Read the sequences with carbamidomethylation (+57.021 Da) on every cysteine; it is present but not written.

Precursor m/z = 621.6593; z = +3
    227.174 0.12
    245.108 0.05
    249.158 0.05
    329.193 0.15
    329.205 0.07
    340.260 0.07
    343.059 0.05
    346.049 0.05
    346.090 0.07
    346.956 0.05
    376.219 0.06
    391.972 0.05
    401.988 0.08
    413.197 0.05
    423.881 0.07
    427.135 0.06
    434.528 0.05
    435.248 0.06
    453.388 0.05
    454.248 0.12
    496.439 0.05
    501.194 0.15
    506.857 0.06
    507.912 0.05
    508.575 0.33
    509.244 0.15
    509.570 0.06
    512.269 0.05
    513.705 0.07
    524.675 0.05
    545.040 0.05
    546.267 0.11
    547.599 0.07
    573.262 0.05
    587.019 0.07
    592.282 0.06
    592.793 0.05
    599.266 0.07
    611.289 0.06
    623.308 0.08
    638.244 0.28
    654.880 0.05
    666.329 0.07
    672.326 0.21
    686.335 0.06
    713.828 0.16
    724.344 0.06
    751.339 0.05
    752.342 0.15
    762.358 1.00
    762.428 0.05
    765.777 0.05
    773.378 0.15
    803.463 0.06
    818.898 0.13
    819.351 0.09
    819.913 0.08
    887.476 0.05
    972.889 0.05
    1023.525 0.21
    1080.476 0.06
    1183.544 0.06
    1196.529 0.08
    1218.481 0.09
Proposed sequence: LLLPGWCHLTVEDGPR
Confidence: high
Mass error: +2.8 ppm
Intensity explained: 50%
Protein match: Neurochondrin (NCDN, Q9UBB6)
Measured neutral mass: 1861.956 Da
Peak identities: 329.19 y3, 573.26 y5, 672.33 y6, 773.38 y7, 1023.53 y9, 512.27 y9^2+, 1183.54 y10, 592.28 y10^2+, 713.83 y12^2+, 762.36 y13^2+, 508.58 y13^3+, 818.90 y14^2+, 546.27 y14^3+, 227.17 b2, 340.26 b3, 454.25 int(LPGW), 501.19 int(PGWC), 751.34 int(PGWCHL)

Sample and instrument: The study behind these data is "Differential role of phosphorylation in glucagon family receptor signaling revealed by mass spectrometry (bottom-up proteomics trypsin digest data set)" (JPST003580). In terms of species, the sample is from Homo sapiens. Sample details: strain: FreeStyle 293-F; material: cells; treatment: glucagon (1-29); dose: 1 µM; time: 10 min. Protein cleavage by trypsin.